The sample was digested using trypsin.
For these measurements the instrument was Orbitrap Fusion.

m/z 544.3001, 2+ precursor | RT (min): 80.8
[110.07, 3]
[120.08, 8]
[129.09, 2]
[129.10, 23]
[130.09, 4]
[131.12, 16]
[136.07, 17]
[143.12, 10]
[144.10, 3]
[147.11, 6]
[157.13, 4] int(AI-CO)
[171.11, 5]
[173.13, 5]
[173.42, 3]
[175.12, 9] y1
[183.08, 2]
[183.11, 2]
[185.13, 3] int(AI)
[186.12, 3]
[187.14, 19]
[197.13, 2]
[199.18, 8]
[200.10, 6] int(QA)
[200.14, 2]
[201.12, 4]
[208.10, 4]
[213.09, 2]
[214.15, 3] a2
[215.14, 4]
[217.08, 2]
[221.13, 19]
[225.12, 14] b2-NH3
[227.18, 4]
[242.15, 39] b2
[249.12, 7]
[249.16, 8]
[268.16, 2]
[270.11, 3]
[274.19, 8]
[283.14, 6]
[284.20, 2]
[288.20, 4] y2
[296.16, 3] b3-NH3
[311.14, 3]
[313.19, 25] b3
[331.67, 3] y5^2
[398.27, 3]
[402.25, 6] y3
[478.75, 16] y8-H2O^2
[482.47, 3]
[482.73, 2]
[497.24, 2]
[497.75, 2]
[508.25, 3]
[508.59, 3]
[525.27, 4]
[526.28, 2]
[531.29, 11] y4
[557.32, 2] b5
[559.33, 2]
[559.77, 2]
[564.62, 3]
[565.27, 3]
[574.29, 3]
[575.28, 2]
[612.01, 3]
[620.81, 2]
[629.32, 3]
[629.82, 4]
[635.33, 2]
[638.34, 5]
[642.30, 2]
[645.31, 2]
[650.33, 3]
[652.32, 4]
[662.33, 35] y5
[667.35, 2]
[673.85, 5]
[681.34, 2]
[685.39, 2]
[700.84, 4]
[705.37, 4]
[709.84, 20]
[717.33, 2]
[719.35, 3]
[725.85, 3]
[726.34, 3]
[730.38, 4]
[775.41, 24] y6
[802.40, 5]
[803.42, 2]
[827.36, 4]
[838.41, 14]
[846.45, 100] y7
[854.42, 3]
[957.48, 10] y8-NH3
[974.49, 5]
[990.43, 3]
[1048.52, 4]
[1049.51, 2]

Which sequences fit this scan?
IQAIMENLR (very strong)

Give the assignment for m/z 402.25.
Ion: y3. m/z: 402.25. Corresponds to the last 3 residues (NLR), charge 1+.

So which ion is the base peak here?
The signal at m/z 846.45 corresponds to y7, namely the last 7 residues (AIMENLR), charge 1+.